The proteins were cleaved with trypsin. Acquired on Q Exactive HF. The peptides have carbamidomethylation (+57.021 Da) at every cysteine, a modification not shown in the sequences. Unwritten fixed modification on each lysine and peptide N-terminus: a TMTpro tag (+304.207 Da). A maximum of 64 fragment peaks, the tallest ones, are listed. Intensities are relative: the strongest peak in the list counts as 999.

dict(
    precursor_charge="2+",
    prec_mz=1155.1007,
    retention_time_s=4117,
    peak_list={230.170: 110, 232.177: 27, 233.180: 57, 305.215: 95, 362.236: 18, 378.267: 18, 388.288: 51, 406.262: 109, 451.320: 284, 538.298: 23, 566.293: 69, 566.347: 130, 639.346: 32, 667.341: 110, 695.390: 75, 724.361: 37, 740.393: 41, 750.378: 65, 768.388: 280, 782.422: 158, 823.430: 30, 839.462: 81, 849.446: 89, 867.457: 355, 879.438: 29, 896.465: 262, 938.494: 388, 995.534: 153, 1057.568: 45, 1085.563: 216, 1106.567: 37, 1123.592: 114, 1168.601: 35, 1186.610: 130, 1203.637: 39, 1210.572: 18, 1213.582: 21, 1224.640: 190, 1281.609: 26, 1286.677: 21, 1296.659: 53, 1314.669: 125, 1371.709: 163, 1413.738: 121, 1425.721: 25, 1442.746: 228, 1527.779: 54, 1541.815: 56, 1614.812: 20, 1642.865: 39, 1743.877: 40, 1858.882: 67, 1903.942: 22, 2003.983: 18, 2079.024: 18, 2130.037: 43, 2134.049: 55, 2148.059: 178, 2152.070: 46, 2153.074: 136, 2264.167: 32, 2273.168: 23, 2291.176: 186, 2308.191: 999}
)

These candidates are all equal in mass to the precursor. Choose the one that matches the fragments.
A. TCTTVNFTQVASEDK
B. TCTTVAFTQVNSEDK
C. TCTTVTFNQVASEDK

B. Ion types: b and y; matched: 17 for A, 26 for B and 17 for C.

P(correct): 0.99
Peak assignments: intact tag (305.215), a1 (378.267), b1 (406.262), y1 (451.320), a2 (538.298), b2 (566.293), y2 (566.347), a3 (639.346), b3 (667.341), y3 (695.390), a4 (740.393), b4-H2O (750.378), b4 (768.388), y4 (782.422), a5 (839.462), b5-H2O (849.446), b5 (867.457), y5-NH3 (879.438), y5 (896.465), b6 (938.494), y6 (995.534), a7 (1057.568), b7 (1085.563), y7-NH3 (1106.567), y7 (1123.592), b8-H2O (1168.601), b8 (1186.610), y8 (1224.640), a9 (1286.677), b9-H2O (1296.659), b9 (1314.669), y9 (1371.709), b10 (1413.738), y10-NH3 (1425.721), y10 (1442.746), b11 (1527.779), y11 (1541.815), b12 (1614.812), y12 (1642.865), b14 (1858.882), y14 (1903.942)